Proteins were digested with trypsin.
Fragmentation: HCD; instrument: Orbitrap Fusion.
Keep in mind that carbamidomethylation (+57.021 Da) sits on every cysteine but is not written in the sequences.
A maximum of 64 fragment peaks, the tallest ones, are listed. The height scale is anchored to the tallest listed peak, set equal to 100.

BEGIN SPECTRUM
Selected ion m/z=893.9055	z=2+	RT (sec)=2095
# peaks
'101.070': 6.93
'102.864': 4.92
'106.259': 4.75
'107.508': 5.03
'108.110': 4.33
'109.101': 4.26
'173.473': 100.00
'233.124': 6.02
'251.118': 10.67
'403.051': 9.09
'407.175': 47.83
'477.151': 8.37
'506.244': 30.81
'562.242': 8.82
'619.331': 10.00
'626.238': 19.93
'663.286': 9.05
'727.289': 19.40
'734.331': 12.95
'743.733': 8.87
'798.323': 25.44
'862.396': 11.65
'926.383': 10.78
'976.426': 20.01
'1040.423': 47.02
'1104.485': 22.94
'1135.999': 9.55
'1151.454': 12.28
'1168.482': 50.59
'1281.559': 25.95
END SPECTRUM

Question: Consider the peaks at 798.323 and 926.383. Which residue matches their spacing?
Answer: The observed gap, 128.060, agrees with the residue mass of glutamine (Q), 128.059.

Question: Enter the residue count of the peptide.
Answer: Its length is 15 residues.

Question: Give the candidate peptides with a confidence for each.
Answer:
- MFQVIQNQATGCSM[Oxidation]R - 0.99

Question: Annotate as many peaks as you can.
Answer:
Imm-Q 101.070
a2 251.118
b3 407.175
b4 506.244
y5-CH4SO 562.242
b5 619.331
y5 626.238
y6-CH4SO 663.286
y6 727.289
y7 798.323
y8 926.383
y9-CH4SO 976.426
y9 1040.423
y10-CH4SO 1104.485
y10-NH3 1151.454
y10 1168.482
y11 1281.559